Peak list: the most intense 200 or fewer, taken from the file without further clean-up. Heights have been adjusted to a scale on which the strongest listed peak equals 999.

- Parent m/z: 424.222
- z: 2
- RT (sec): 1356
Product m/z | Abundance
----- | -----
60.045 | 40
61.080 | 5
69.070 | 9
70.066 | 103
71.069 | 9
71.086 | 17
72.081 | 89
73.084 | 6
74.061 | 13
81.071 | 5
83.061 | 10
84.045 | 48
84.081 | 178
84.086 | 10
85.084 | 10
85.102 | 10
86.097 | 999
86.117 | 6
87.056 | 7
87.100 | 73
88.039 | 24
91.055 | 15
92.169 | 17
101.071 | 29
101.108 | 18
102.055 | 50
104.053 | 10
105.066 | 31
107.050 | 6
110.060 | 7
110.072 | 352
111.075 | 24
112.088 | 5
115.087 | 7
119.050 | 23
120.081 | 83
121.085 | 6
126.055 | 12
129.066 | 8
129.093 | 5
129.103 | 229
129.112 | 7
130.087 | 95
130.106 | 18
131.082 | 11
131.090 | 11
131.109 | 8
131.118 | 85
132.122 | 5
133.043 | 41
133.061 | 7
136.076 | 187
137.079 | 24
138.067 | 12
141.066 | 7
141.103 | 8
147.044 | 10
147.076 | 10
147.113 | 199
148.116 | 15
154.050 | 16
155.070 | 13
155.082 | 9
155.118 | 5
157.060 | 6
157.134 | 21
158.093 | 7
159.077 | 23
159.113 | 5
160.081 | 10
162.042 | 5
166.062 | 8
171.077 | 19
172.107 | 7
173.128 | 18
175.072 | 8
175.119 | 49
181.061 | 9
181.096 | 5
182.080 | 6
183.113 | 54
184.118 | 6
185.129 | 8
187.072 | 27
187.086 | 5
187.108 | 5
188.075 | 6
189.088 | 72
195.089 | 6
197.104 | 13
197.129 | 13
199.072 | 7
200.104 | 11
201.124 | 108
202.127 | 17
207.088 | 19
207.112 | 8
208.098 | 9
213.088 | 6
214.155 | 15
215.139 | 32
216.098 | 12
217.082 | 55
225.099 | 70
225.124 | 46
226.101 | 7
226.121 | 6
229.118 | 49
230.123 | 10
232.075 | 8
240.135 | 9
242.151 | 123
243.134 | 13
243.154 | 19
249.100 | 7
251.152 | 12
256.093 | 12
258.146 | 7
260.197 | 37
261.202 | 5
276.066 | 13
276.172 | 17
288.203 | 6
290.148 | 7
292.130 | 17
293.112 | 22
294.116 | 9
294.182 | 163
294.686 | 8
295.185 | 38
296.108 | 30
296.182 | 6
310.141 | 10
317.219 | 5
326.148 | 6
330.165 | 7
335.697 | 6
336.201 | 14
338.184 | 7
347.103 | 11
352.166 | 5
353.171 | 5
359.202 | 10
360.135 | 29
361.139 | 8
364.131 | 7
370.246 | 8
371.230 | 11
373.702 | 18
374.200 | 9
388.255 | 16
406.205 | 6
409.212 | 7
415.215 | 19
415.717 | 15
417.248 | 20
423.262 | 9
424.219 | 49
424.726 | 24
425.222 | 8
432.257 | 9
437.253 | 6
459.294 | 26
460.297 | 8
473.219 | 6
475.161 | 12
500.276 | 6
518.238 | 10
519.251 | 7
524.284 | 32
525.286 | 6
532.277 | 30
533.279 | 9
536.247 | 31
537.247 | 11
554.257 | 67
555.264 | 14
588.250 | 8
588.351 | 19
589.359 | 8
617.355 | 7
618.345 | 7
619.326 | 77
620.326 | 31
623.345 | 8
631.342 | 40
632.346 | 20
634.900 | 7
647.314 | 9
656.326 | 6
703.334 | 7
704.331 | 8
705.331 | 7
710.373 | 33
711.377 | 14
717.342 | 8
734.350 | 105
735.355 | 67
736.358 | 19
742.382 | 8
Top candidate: LDC(cam)AQLK
Est. probability: 0.85
PTMs: carbamidomethylation on C3; Elemental formula: C35H62N10O12S; Share of listed intensity explained: 45%
Fragment ions:
86.097  Imm-L/I
129.103  y1-18
147.113  y1
84.081  Imm-K-17
201.124  a2
734.350  y6
130.087  y1-17
619.326  y5
87.100  Imm-L/I 13C
735.355  y6 13C
229.118  b2
424.219  prec^2
84.045  Imm-Q-17
133.043  Imm-C(cam)
260.197  y2
620.326  y5 13C
101.071  Imm-Q
360.135  internal C(cam)AQ
459.294  y4
88.039  Imm-D
736.358  y6 13C2
415.215  prec-18^2
101.108  Imm-K
130.106  y1-18 13C
202.127  a2 13C
388.255  y3
415.717  prec-18^2 13C
148.116  y1 13C
475.161  internal DC(cam)AQ
347.103  internal DC(cam)A
131.090  y1-17 13C
371.230  y3-17
230.123  b2 13C
85.084  Imm-K-17 13C
588.250  b5
370.246  y3-18
460.297  y4 13C
361.139  internal C(cam)AQ 13C
473.219  internal C(cam)AQL
261.202  y2 13C
Probable second peptide in the scan: HSTLDFK/2 at m/z 424.22, with b2 225.099, y2 294.182, b3 326.148, y3 409.212, b5 554.257, y5 623.345, y6 710.373

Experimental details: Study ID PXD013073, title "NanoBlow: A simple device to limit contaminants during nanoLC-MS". The sample originates from Mus musculus. The proteins were cleaved with trypsin. Acquisition: HCD on Q Exactive.